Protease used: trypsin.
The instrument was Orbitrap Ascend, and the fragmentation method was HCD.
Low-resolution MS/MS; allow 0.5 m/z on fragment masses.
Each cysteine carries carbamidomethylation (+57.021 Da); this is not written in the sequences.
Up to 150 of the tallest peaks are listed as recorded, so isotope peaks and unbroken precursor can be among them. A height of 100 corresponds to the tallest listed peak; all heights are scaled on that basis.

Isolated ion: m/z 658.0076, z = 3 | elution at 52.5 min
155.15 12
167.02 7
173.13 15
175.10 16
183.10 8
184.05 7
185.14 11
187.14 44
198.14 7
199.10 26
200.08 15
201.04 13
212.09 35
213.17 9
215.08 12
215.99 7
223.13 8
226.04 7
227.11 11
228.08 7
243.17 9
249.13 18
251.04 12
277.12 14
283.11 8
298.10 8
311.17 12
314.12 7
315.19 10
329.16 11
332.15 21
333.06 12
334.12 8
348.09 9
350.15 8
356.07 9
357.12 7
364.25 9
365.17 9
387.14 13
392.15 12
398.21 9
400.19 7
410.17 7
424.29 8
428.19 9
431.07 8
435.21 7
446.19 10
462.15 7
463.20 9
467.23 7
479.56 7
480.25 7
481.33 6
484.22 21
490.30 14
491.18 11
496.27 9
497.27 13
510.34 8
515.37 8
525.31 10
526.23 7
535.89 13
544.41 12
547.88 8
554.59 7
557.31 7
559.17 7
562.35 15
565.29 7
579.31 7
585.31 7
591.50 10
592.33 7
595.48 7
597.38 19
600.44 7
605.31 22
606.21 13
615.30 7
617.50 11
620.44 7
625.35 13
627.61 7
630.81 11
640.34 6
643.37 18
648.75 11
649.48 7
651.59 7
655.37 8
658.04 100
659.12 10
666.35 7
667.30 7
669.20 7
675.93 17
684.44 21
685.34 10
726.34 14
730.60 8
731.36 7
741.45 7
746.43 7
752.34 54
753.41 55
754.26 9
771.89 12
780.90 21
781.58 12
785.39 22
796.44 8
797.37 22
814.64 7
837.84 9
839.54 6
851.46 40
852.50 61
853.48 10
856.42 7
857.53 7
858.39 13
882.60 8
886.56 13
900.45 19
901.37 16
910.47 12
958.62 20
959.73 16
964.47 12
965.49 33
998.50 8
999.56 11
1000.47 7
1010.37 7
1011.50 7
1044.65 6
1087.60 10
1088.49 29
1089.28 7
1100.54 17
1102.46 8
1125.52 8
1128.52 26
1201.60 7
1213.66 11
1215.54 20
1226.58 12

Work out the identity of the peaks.
185.14 y1 +R(+10.01), 484.22 y4 +QNG, 597.38 y5 +L, 684.44 y6 +S, 785.39 y7 +T, 900.45 y8 +D, 999.56 y9 +V, 1100.54 y10 +T, 1213.66 y11 +L, 675.93 y12++ +H, 780.90 y14++ +PI, 886.56 y16++ +PN, 298.10 b3 +EAP, 467.23 y4-NH3, 579.31 y5-H2O, 666.35 y6-H2O, 183.10 b2-H2O, 605.31 b6-NH3, 173.13 a2, 685.34 y6 isotope, 1000.47 y9 isotope

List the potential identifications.
EAPNPIHLTVDTSLQNGR(+10.01)
P(correct): 0.99

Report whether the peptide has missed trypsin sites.
No site was missed.

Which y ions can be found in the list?
y1, y4, y5, y6, y7, y8, y9, y10, y11, y12, y14 and y16.